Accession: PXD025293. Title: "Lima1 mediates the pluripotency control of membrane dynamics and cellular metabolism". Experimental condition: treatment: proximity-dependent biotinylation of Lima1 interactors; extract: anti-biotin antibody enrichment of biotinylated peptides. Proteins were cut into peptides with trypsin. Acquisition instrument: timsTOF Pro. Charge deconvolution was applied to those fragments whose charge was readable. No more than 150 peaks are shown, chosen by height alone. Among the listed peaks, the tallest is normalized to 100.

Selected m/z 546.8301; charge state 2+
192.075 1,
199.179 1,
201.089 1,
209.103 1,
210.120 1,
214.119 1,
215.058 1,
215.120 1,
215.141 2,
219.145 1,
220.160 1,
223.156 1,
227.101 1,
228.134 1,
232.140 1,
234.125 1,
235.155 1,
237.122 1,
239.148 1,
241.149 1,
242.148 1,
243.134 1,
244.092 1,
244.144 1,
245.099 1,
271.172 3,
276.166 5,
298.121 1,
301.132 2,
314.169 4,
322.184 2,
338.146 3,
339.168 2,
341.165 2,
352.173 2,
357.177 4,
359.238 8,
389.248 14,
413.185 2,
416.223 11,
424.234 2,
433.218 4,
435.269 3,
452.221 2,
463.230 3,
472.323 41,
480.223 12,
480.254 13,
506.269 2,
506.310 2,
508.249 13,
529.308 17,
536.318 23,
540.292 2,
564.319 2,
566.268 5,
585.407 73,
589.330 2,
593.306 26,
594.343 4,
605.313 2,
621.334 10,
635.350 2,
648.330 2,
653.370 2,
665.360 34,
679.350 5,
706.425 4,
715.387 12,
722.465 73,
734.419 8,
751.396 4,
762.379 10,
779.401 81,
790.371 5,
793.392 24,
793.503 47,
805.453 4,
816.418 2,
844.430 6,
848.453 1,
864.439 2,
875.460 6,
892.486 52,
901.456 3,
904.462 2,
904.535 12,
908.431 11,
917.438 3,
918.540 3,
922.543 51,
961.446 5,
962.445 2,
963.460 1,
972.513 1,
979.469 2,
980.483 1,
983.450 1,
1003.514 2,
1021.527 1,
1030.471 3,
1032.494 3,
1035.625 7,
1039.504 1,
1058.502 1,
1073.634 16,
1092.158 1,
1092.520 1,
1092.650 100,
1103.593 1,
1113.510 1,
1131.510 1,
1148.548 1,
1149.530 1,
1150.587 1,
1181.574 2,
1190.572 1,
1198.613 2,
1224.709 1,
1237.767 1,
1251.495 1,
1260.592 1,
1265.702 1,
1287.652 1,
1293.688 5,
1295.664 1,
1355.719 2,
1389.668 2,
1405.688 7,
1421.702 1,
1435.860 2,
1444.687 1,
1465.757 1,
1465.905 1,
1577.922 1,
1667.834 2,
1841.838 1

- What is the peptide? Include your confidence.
  GLEAHLIALR 0.99

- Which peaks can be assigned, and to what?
  359.238: y3, 472.323: y4, 585.407: y5, 722.465: y6, 793.503: y7, 922.543: y8, 1035.625: y9, 508.249: b5, 621.334: b6, 734.419: b7, 805.453: b8, 918.540: b9, 271.172: y2-17, 904.535: y8-18, 480.254: a5, 706.425: a7, 1092.650: precursor, 314.169: LEA internal, 322.184: AHL internal, 338.146: EAH internal, 435.269: AHLI internal

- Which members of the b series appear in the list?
  b5, b6, b7, b8 and b9.

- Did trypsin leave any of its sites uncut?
  No missed sites.

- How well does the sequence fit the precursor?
  The computed m/z is 546.8298; the error is therefore +0.5 ppm.